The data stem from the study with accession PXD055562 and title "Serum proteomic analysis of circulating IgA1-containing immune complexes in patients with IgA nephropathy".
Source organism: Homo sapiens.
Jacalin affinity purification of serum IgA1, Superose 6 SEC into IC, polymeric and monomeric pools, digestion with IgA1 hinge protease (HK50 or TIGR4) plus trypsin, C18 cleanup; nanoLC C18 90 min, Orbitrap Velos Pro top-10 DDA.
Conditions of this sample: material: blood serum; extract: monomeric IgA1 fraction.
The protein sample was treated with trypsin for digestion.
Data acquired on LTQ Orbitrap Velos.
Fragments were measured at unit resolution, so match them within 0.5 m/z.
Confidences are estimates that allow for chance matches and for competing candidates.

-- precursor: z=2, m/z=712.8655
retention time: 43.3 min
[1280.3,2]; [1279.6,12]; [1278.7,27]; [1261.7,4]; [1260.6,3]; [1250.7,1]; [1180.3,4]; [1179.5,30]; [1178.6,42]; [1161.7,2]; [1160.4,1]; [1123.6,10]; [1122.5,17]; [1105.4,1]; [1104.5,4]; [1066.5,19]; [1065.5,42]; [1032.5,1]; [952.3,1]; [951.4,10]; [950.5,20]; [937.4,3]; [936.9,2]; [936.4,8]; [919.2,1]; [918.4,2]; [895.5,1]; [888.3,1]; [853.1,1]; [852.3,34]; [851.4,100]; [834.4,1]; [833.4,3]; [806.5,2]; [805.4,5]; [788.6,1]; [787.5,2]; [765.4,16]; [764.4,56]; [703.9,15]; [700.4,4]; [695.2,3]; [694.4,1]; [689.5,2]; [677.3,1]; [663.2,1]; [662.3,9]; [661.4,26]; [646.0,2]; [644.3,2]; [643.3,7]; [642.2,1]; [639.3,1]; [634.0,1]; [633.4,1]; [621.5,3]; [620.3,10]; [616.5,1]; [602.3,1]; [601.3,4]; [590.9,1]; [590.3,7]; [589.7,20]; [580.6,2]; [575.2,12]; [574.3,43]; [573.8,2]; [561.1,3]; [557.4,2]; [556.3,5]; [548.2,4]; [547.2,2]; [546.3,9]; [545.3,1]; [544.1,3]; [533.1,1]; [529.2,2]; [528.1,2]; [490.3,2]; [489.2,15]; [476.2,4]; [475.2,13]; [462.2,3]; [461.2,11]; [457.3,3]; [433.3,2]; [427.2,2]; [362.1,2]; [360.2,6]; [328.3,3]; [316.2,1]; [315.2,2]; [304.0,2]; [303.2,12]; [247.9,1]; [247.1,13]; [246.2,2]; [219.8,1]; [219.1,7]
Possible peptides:
* FVIDVSGSMWGVK [0.99]
Calculated mass: 1423.7170 Da | Precursor mass error: -0.4 ppm | Intensity explained: 82% | Bond coverage: 10 of 12 | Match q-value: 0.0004 | Measured neutral mass: 1423.716 Da | Peptide ends: one end was not made by the enzyme
Ion assignments: {"219.1": "a2", "246.2": "y2", "247.1": "b2", "303.2": "y3", "360.2": "b3", "457.3": "b4-H2O", "475.2": "b4", "476.2": "b4 13C", "489.2": "y4", "490.3": "y4 13C", "546.3": "a5", "556.3": "b5-H2O", "557.4": "b5-H2O 13C", "574.3": "b5", "575.2": "b5 13C", "589.7": "y11++", "620.3": "y5", "643.3": "b6-H2O", "644.3": "b6-H2O 13C", "661.4": "b6", "662.3": "b6 13C", "700.4": "b7-H2O", "703.9": "p-H2O++", "764.4": "y7", "765.4": "y7 13C", "805.4": "b8", "806.5": "b8 13C", "833.4": "y8-H2O", "851.4": "y8", "852.3": "y8 13C", "918.4": "b9-H2O", "919.2": "b9-H2O 13C", "936.4": "b9", "950.5": "y9", "951.4": "y9 13C", "1065.5": "y10", "1066.5": "y10 13C", "1104.5": "b10-H2O", "1105.4": "b10-H2O 13C", "1122.5": "b10", "1123.6": "b10 13C", "1178.6": "y11", "1278.7": "b12", "1279.6": "b12 13C"}